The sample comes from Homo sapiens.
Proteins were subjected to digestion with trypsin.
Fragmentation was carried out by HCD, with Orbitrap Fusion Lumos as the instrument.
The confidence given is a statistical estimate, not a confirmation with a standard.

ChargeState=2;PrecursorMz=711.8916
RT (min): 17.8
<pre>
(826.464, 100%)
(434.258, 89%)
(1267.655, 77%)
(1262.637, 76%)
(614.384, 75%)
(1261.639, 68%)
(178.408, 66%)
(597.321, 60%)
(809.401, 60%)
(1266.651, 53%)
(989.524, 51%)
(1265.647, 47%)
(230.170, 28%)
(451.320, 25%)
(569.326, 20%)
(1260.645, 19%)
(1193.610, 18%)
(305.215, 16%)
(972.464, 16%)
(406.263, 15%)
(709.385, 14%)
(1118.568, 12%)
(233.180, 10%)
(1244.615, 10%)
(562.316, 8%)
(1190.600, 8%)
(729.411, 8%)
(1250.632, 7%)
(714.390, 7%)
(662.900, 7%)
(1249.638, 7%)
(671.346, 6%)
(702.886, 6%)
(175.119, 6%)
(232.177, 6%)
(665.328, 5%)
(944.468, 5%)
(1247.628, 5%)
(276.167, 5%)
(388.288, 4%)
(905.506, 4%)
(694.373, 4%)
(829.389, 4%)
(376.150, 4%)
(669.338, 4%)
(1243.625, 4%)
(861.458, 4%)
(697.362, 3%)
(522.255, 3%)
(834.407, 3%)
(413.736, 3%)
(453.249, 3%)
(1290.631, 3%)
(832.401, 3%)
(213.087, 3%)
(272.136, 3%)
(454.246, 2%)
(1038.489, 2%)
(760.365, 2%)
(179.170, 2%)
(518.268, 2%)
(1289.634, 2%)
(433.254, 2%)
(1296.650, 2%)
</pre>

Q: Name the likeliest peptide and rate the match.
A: {"[+304.2071]-EGAFPVTQNR": 0.90}

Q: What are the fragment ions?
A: y1+ at 175.12, y2-NH3+ at 272.14, tag ion at 305.22, a1+ at 406.26, b1+ at 434.26, y4+ at 518.27, b3+ at 562.32, y6-NH3+ at 697.36, parent-H2O++ at 702.89, b4+ at 709.39, y6+ at 714.39, y7+ at 861.46, b6+ at 905.51, y9+ at 989.52

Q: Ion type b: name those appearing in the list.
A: b1, b3, b4 and b6.

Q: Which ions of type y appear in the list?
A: y1, y4, y6, y7 and y9.

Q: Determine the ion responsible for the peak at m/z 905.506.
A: At m/z 905.506: b6+, corresponding to the first 6 residues (EGAFPV), charge 1+.